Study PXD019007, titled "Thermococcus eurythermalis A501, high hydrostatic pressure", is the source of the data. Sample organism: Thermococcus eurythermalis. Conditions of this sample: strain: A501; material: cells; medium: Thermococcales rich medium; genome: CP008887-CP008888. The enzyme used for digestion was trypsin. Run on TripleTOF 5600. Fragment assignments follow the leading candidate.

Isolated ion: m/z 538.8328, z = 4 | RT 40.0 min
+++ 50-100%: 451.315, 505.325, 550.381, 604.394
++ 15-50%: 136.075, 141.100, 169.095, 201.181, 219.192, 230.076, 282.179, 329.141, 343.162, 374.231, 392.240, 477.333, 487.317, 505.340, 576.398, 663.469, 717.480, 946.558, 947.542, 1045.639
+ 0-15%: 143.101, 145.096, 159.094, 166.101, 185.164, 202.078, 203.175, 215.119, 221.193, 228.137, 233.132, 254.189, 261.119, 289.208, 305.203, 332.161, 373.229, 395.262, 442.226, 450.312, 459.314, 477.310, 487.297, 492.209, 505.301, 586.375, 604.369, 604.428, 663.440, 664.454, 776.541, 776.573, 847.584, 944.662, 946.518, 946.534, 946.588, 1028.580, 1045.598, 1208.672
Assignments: 451.32 is y1 +K[iTRAQ8plex], 550.38 is y2 +V, 663.47 is y3 +L, 776.54 is y4 +I, 847.58 is y5 +A, 944.66 is y6 +P, 392.24 is b1 +[iTRAQ8plex]-S, 505.33 is b2 +L, 604.39 is b3 +V, 717.48 is b4 +I, 946.56 is b6 +ND, 1045.64 is b7 +V, 1208.67 is b8 +Y, 487.32 is b2-H2O, 586.38 is b3-H2O, 1028.58 is b7-NH3, 477.33 is a2, 576.40 is a3, 141.10 is int PA-CO, 169.10 is int PA, 230.08 is int ND, 282.18 is int PAI, 329.14 is int NDV, 395.26 is int PAIL, 442.23 is int VIND, 136.08 is imm(Y)
Likeliest peptide: [iTRAQ8plex]-SLVINDVYPAILVK[iTRAQ8plex]
Confidence in the match: confident
Competing matches: none found
Modifications: an iTRAQ 8-plex tag on the N-terminus and an iTRAQ 8-plex tag on K14
Monoisotopic mass: 2151.3129 Da
Error: -5.0 ppm
Bond coverage: 12 of 13
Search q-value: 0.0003
Protein: Uncharacterized protein (TEU_09710, A0A097QVT2)
Protein's organism: Thermococcus eurythermalis
Neutral mass: 2151.302 Da
Order taken from the database: N5-D6